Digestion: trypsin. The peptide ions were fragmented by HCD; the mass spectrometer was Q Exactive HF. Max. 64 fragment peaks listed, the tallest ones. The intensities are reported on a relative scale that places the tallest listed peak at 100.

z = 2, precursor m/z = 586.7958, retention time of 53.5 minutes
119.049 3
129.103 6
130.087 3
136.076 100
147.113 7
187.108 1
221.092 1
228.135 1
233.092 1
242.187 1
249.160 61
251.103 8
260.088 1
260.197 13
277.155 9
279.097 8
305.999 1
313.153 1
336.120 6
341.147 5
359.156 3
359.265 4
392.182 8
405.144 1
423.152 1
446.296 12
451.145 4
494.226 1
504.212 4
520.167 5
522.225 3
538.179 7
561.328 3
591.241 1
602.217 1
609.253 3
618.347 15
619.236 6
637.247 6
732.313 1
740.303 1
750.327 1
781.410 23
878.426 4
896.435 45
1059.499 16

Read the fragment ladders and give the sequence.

The precursor's neutral mass is 1171.577 Da, given m/z 586.7958 and charge 2+.

In the y series, reading runs from the C-terminus and begins at water plus a proton (19.018):
y1 147.113: +128.095 = K
y2 260.197: +113.084 = L/I
y3 359.265: +99.068 = V
y4 446.296: +87.031 = S
y5 561.328: +115.032 = D
y6 618.347: +57.019 = G
y7 781.410: +163.063 = Y
y8 896.435: +115.025 = D
y9 1059.499: +163.064 = Y
Final y -> MH+: 113.09 = L/I

From the N-terminus, the b series, with one proton (1.007) as its origin:
b2 277.155: +276.148 = a gap that may be L/I + Y (this step gives no order)
b3 392.182: +115.027 = D

The peptide comes out as LYDYGDSVLK, calculated mass 1171.576 Da. Telling L from I takes more than these masses.

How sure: 0.99
Fragment matches:
y1	147.113
y2	260.197
y3	359.265
y4	446.296
y5	561.328
y6	618.347
y7	781.410
y8	896.435
y9	1059.499
b2	277.155
b3	392.182
y1-H2O	129.103
y1-NH3	130.087
y2-H2O	242.187
y8-H2O	878.426
a2	249.160
internal-SV	187.108
internal-YG	221.092
internal-YD-CO	251.103
internal-GDS	260.088
internal-YD	279.097
internal-DYG	336.120
internal-GDSV	359.156
internal-YGDS	423.152
internal-DYGD	451.145
imm(Y)	136.076